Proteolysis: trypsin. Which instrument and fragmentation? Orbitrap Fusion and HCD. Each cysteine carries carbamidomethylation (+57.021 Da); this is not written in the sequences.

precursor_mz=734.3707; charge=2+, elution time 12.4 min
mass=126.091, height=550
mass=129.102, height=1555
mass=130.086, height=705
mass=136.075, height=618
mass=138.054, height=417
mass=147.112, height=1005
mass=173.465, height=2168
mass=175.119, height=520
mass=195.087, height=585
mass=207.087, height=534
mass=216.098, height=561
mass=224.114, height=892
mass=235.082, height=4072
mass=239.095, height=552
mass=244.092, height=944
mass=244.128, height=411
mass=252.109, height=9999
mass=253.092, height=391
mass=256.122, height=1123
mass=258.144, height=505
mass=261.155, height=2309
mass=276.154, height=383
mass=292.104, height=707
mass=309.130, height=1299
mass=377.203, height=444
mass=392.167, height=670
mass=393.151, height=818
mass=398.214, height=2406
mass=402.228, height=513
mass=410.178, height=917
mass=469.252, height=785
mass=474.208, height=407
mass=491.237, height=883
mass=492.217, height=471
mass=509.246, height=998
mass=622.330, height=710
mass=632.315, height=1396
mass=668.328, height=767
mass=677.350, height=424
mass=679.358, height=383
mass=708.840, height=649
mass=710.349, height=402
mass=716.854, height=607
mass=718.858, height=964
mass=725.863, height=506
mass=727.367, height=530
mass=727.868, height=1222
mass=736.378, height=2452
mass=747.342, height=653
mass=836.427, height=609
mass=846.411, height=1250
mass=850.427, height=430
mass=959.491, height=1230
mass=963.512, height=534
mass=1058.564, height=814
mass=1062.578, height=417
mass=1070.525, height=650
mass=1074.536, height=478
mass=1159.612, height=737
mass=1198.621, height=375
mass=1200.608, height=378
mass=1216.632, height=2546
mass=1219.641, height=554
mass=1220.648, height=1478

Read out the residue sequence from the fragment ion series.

Precursor: m/z 734.3707; charge: 2+; neutral mass: 1466.727 Da.

With water plus a proton (19.018) as the starting point, the y ladder from the C-terminus reads:
y1 147.112: +128.094 = K
y2 261.155: +114.043 = N
y3 398.214: +137.059 = H
y4 469.252: +71.038 = A
y5 632.315: +163.063 = Y
y6 747.342: +115.027 = D
y7 846.411: +99.069 = V
y8 959.491: +113.080 = L/I
y9 1058.564: +99.073 = V
y10 1159.612: +101.048 = T
y11 1216.632: +57.020 = G
Whole peptide (MH+) minus the last y ion: 251.10 = a gap that may be H + N (this step gives no order)

Reading the b ions from the N-terminus, with a proton (1.007) as the start:
b2 252.109: +251.102 = a gap that may be H + N (this step gives no order)
b3 309.130: +57.021 = G
b4 410.178: +101.048 = T
b5 509.246: +99.068 = V
b6 622.330: +113.084 = L/I
b8 836.427: +214.097 = a gap that may be D + V (this step gives no order)
b10 1070.525: +234.098 = a gap that may be A + Y, or F + S, or H + P (this step gives no order)
MH+ minus water minus the last b ion: 379.20 = a gap, left open

Reading, N- to C-terminus: <251.102>GTVLVDYAHNK (unresolved stretches are given as masses). Any L could be I.

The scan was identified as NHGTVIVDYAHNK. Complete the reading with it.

251.102 Da is NH, whose residues add up to 251.102.
Total: 1466.727 Da calculated, 1466.727 Da from the precursor.

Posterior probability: 99%
Annotated peaks:
- y1 +K, 147.112
- y2 +N, 261.155
- y3 +H, 398.214
- y4 +A, 469.252
- y5 +Y, 632.315
- y6 +D, 747.342
- y7 +V, 846.411
- y8 +I, 959.491
- y9 +V, 1058.564
- y10 +T, 1159.612
- y11 +G, 1216.632
- y12 2+ +H, 677.350
- b2 +NH, 252.109
- b3 +G, 309.130
- b4 +T, 410.178
- b5 +V, 509.246
- b6 +I, 622.330
- b8 +VD, 836.427
- b10 +YA, 1070.525
- y1-H2O, 129.102
- y1-NH3, 130.086
- y2-NH3, 244.128
- y11-H2O, 1198.621
- b2-NH3, 235.082
- b3-NH3, 292.104
- b4-H2O, 392.167
- b4-NH3, 393.151
- b5-H2O, 491.237
- b5-NH3, 492.217
- a2, 224.114
- prec-NH3 2+, 725.863
- internal HG, 195.087
- internal GTV, 258.144
- immonium Y, 136.075